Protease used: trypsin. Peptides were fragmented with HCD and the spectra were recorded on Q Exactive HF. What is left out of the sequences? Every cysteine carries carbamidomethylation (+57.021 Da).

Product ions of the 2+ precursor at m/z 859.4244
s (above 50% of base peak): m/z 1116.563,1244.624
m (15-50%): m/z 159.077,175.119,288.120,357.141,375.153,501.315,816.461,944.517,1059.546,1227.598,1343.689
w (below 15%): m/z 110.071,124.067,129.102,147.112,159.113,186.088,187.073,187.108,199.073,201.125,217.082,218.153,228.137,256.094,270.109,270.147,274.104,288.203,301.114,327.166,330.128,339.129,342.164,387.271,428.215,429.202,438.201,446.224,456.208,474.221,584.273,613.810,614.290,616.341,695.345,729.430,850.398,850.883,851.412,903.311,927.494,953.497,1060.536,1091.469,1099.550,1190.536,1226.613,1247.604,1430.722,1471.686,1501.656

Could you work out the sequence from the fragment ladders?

Precursor neutral mass is 1716.834 Da (m/z 859.4244, charge state 2+).

y series read C-terminus first; origin at water plus a proton (19.018):
y1 175.119: +156.101 = R
y2 288.203: +113.084 = L/I
y3 387.271: +99.068 = V
y4 501.315: +114.044 = N
y5 616.341: +115.026 = D
y6 729.430: +113.089 = L/I
y7 816.461: +87.031 = S
y8 944.517: +128.056 = Q
y9 1059.546: +115.029 = D
y10 1116.563: +57.017 = G
y11 1244.624: +128.061 = Q
y12 1343.689: +99.065 = V
y13 1430.722: +87.033 = S
Last y ion to MH+: 287.12 = a gap that could be T + W

We read the b series from the N-terminus, starting from a proton (1.007):
b2 159.077: +158.070 = a gap that could be A + S, or G + T
b3 288.120: +129.043 = E
b4 375.153: +87.033 = S
b5 474.221: +99.068 = V

That gives [gap 158.070]ESVQGDQSLDNVLR; these steps do not settle the rest. Each L may be isoleucine.

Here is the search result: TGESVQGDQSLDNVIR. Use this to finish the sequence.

158.070: TG, 158.069 by calculation
The peptide's calculated mass is 1716.828 Da.

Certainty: 0.99
Peak annotations: 159.08: b2 | 159.11: int(SV-CO) | 175.12: y1 | 186.09: int(QG) | 187.07: int(GE) | 187.11: int(SV) | 199.07: int(ES-H2O) | 201.13: int(SL) | 217.08: int(ES) | 256.09: int(GES-H2O) | 270.11: b3-H2O | 274.10: int(GES) | 288.12: b3 | 288.20: y2 | 301.11: int(QGD) | 357.14: b4-H2O | 375.15: b4 | 387.27: y3 | 446.22: a5 | 456.21: b5-H2O | 474.22: b5 | 501.32: y4 | 584.27: b6-H2O | 613.81: y11-H2O^2+ | 616.34: y5 | 729.43: y6 | 816.46: y7 | 927.49: y8-NH3 | 944.52: y8 | 1059.55: y9 | 1099.55: y10-NH3 | 1116.56: y10 | 1226.61: y11-H2O | 1227.60: y11-NH3 | 1244.62: y11 | 1343.69: y12 | 1430.72: y13